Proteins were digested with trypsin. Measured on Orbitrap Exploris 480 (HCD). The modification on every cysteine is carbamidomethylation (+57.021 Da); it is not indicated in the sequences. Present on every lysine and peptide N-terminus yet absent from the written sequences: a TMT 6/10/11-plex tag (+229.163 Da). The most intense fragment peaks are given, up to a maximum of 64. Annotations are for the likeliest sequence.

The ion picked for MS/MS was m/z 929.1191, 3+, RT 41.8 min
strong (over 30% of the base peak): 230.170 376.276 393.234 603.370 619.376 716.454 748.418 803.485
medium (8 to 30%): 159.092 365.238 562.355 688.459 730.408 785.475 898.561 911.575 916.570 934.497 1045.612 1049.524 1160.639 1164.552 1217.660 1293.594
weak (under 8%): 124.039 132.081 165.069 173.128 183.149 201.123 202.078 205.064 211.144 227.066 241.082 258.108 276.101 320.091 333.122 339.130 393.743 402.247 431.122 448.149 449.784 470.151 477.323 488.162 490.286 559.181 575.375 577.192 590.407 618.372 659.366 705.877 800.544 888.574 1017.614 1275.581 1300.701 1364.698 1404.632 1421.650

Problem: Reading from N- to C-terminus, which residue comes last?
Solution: K (lysine).

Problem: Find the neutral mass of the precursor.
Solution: Take the m/z, subtract 1.00728, multiply what remains by 3, and you get 2784.335 Da.

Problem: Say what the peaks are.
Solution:
* 159.092 = imm W
* 173.128 = int(IS-CO)
* 183.149 = int(PI-CO)
* 201.123 = int(IS)
* 205.064 = int(GM[Oxidation])
* 211.144 = int(PI)
* 230.170 = tag ion
* 258.108 = int(QE)
* 276.101 = int(M[Oxidation]Q)
* 320.091 = int(DGM[Oxidation])
* 333.122 = int(GM[Oxidation]Q)
* 365.238 = a1
* 376.276 = y1
* 393.234 = b1
* 448.149 = int(DGM[Oxidation]Q)
* 488.162 = int(QEDD)
* 490.286 = b2
* 562.355 = y2
* 575.375 = a3
* 603.370 = b3
* 619.376 = y3
* 688.459 = a4
* 716.454 = b4
* 730.408 = y4-H2O
* 748.418 = y4
* 785.475 = b5-H2O
* 803.485 = b5
* 888.574 = a6
* 898.561 = b6-H2O
* 916.570 = b6
* 934.497 = y5
* 1017.614 = a7
* 1045.612 = b7
* 1049.524 = y6
* 1160.639 = b8
* 1164.552 = y7
* 1217.660 = b9
* 1275.581 = y8-H2O
* 1293.594 = y8
* 1300.701 = b10-CH4SO
* 1364.698 = b10
* 1404.632 = y9-NH3
* 1421.650 = y9

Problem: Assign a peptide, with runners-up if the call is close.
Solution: YPIISIEDGM[Oxidation]QEDDWEGWK
Estimated confidence: firm, 99%

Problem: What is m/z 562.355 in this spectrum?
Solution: The signal at m/z 562.355 corresponds to y2, namely the last 2 residues (WK), charge 1+.